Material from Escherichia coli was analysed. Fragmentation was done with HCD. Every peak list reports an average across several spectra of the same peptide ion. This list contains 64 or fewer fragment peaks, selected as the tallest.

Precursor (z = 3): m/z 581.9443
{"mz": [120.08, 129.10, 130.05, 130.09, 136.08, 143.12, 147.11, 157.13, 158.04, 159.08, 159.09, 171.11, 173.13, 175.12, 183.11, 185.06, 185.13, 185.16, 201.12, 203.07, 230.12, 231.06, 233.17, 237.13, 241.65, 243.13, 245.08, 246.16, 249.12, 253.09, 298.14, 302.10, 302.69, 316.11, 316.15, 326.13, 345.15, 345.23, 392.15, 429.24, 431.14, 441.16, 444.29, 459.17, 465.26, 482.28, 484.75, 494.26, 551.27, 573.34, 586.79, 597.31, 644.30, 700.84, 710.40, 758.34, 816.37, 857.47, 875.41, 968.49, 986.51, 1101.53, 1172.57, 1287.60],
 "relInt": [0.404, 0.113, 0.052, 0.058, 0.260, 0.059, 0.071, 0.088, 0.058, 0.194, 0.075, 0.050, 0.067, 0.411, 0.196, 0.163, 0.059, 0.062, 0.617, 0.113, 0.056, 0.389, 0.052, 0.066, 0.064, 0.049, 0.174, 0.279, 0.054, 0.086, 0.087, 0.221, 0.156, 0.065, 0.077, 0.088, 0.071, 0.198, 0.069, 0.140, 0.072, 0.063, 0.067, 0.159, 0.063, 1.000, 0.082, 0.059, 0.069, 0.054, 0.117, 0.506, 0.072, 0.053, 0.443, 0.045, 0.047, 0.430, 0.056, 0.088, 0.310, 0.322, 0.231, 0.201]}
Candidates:
1. IN[Deamidated]DLDADEFLDHVAR (99%)
Formula: C75H114N20O28; Intensity explained: 76%; Bonds covered: 12 of 14
Fragment annotation: 175.12 (y1) | 246.16 (y2) | 345.23 (y3) | 482.28 (y4) | 241.65 (y4(2+)) | 597.31 (y5) | 710.40 (y6) | 857.47 (y7) | 429.24 (y7(2+)) | 986.51 (y8) | 1101.53 (y9) | 551.27 (y9(2+)) | 1172.57 (y10) | 586.79 (y10(2+)) | 1287.60 (y11) | 644.30 (y11(2+)) | 700.84 (y12(2+)) | 465.26 (y4-NH3) | 968.49 (y8-H2O) | 484.75 (y8-H2O(2+)) | 326.13 (b3-H2O) | 201.12 (a2) | 316.15 (a3) | 143.12 (int. VA-CO) | 171.11 (int. VA) | 203.07 (int. N[Deamidated]D-CO) | 231.06 (int. N[Deamidated]D) | 237.13 (int. HV) | 245.08 (int. DE) | 253.09 (int. DH) | 302.10 (int. DAD) | 316.11 (int. ADE) | 392.15 (int. DEF) | 431.14 (int. DADE) | 459.17 (int. N[Deamidated]DLD) | 120.08 (immonium F)